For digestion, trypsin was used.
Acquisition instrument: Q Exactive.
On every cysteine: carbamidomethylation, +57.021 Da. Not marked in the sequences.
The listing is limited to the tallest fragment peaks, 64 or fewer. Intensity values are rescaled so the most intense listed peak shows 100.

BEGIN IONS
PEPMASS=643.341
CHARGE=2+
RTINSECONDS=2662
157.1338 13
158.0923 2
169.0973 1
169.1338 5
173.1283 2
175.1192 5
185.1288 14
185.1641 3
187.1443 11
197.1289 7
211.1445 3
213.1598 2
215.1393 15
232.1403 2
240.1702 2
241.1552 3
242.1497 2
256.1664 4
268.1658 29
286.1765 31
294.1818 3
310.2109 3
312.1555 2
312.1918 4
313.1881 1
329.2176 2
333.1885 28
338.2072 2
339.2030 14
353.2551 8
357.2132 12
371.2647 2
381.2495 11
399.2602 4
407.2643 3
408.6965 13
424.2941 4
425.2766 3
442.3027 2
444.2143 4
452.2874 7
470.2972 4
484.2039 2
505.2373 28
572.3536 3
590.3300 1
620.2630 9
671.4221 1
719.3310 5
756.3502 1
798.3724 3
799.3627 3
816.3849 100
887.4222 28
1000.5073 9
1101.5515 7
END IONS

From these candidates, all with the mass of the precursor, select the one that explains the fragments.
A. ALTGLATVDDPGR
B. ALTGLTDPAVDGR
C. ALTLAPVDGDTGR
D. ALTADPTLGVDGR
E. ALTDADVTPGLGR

Which one? C, ALTLAPVDGDTGR. Matched fragment ions of the b and y series: 7 for A, 6 for B, 16 for C, 7 for D and 6 for E.

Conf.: 99%
Ion assignments:
175.1192 y1
232.1403 y2
333.1885 y3
505.2373 y5
620.2630 y6
719.3310 y7
816.3849 y8
408.6965 y8++
887.4222 y9
444.2143 y9++
1000.5073 y10
1101.5515 y11
185.1288 b2
286.1765 b3
399.2602 b4
470.2972 b5
158.0923 y1-NH3
798.3724 y8-H2O
799.3627 y8-NH3
268.1658 b3-H2O
381.2495 b4-H2O
452.2874 b5-H2O
157.1338 a2
371.2647 a4
442.3027 a5
169.0973 AP internal
169.1338 PV-CO internal
187.1443 LT-CO internal
197.1289 PV internal
215.1393 LT internal
312.1555 PVD internal
484.2039 PVDGD internal